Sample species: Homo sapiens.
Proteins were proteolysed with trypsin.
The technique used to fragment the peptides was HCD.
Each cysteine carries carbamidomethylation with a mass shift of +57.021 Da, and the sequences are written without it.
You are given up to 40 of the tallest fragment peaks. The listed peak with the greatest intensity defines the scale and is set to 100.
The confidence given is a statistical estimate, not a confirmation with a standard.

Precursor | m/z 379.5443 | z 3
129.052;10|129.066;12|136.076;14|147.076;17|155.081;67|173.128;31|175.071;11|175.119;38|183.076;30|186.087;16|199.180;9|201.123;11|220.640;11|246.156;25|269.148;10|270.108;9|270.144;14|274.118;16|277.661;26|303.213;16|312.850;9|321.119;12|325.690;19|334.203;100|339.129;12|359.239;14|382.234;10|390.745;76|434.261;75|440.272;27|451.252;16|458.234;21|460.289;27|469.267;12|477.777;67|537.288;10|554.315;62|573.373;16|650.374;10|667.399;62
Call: (-17.03)-QASSILNHKR [99%]
Modified residues: cyclisation to pyroglutamate on the N-terminus
Elemental formula: C48H81N17O15
Theoretical neutral mass: 1135.6098 Da
Share of listed intensity explained: 78%
Cleavages seen: 8 of 9
Organism: Homo sapiens
Observed mass: 1135.611 Da
Residues the ladder does not order: Q1-A2
Assigned peaks: 175.119 [y1] | 303.213 [y2] | 440.272 [y3] | 220.640 [y3++] | 554.315 [y4] | 277.661 [y4++] | 667.399 [y5] | 334.203 [y5++] | 390.745 [y6++] | 434.261 [y7++] | 477.777 [y8++] | 183.076 [b2] | 270.108 [b3] | 537.288 [y4-NH3] | 269.148 [y4-NH3++] | 650.374 [y5-NH3] | 325.690 [y5-NH3++] | 382.234 [y6-NH3++] | 469.267 [y8-NH3++] | 339.129 [b4-H2O] | 155.081 [a2] | 147.076 [int(SS-CO)] | 173.128 [int(SI-CO)] | 175.071 [int(SS)] | 201.123 [int(SI)]